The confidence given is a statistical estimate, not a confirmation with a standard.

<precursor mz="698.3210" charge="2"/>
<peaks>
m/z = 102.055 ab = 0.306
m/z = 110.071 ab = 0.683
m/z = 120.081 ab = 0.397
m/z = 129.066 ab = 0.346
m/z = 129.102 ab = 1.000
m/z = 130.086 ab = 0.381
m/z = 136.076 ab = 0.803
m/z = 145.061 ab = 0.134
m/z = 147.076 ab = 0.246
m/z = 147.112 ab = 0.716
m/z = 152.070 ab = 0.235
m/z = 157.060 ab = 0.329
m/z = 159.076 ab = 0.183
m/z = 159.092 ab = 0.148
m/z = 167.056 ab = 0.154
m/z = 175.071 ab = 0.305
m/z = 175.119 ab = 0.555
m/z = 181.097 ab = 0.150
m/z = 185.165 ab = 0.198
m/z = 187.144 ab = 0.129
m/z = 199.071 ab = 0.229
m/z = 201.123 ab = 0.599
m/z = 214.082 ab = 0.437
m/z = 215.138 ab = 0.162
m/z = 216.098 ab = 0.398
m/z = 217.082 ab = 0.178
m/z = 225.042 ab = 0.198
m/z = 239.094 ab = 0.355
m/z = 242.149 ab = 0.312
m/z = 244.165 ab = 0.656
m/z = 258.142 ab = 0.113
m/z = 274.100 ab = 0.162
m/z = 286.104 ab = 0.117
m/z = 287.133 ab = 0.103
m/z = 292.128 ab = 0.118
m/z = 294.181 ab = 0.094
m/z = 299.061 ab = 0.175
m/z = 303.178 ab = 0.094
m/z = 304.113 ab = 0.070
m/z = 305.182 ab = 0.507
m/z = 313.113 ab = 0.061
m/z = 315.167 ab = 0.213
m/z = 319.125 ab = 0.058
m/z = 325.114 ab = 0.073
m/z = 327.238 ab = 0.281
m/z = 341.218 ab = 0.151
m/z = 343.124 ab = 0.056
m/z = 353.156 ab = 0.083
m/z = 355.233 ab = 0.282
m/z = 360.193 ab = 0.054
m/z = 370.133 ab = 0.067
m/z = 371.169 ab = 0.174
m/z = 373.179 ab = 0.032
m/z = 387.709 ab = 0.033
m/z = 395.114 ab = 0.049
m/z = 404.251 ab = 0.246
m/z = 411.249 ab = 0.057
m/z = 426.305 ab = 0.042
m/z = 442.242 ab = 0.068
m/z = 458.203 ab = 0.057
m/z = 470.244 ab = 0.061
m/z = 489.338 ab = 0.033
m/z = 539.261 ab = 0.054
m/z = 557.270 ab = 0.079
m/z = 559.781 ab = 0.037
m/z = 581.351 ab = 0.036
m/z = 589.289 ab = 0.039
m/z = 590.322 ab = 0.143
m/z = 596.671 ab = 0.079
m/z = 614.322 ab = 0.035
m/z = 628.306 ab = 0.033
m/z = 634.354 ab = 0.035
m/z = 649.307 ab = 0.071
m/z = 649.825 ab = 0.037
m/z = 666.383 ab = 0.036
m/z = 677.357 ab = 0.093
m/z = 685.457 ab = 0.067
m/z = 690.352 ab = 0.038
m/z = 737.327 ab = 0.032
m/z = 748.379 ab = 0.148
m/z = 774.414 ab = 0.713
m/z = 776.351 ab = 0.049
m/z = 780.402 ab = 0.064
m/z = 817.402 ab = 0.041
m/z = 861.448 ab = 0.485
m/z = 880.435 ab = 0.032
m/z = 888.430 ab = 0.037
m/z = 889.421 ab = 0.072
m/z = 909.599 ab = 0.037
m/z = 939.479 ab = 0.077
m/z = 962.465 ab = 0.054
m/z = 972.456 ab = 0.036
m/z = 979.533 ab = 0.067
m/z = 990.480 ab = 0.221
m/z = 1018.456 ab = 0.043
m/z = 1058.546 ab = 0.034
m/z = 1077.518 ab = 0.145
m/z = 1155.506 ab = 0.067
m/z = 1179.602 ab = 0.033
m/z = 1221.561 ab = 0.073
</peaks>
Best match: SSGSSESPSWVSAK
Match probability: 99%
Next best: none
Molecular formula: C58H90N16O24
Error: -2.8 ppm
Cleavages seen: 10 of 13
Protein: Putative fad oxidoreductase (A0A3Q0KKL2)
Organism: Schistosoma mansoni
Peak annotations: 102.055 -> imm. E | 129.102 -> y1-H2O | 130.086 -> y1-NH3 | 147.076 -> a2 | 147.112 -> y1 | 157.060 -> b2-H2O | 159.092 -> imm. W | 175.071 -> b2 | 201.123 -> y2-NH3 | 214.082 -> b3-H2O | 258.142 -> internal-VSA | 286.104 -> internal-SSE-H2O | 304.113 -> internal-SSE | 305.182 -> y3 | 319.125 -> b4 | 371.169 -> internal-PSW | 387.709 -> y7(2+) | 404.251 -> y4 | 458.203 -> internal-SPSW | 539.261 -> y10(2+) | 557.270 -> internal-PSWVS | 590.322 -> y5 | 628.306 -> internal-PSWVSA | 677.357 -> y6 | 774.414 -> y7 | 861.448 -> y8 | 990.480 -> y9 | 1077.518 -> y10 | 1221.561 -> y12

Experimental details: The sample was sourced from Schistosoma mansoni. The sample: material: male head; time: adult, 45 days after mouse infection; sex: male. Protease for the digest: trypsin.